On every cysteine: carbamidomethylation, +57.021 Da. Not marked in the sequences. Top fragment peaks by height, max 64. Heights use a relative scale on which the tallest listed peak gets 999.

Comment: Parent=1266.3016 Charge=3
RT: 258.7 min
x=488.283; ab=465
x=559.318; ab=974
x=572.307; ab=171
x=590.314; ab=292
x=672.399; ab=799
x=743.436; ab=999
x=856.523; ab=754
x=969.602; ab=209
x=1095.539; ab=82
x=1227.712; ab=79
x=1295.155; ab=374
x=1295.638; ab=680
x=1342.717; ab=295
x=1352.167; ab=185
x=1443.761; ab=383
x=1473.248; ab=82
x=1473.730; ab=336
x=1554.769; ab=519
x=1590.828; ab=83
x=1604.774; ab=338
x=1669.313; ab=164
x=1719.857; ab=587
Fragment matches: 488.283 (y4), 559.318 (y5 +A), 672.399 (y6 +L), 743.436 (y7 +A), 856.523 (y8 +L), 969.602 (y9 +I), 1227.712 (y11 +EE), 1342.717 (y12 +D), 1443.761 (y13 +T), 1590.828 (y14 +F), 1719.857 (y15 +E), 1295.155 (y23^2), 1473.248 (y26^2 +NEI), 1554.769 (y27^2 +Y), 590.314 (b5), 1095.539 (b9), 572.307 (b5-H2O)
Top hit: VFLTEVYNEIGGRQENLDEFTDEEILALANNLK 0.99
PTMs: none
Calculated monoisotopic mass: 3795.8843 Da
Bond coverage: 16 of 32
Source protein: DNA-directed RNA polymerase subunit beta (rpoB, Q88QP2)
Protein positions: 1160-1192
Measured neutral mass: 3795.883 Da

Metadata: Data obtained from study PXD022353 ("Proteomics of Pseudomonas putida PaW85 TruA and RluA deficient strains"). Biological source: Pseudomonas putida KT2440. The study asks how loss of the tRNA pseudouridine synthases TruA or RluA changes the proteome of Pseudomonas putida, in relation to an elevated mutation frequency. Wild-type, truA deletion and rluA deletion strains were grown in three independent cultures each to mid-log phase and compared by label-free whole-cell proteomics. Experimental condition: strain: PaW85 (KT2440 isogenic); material: whole cells; genotype: truA deletion; medium: M9 glucose + casamino acids; time: mid-log phase. The peptides come from proteins digested with trypsin. Note that the instrument was LTQ Orbitrap XL.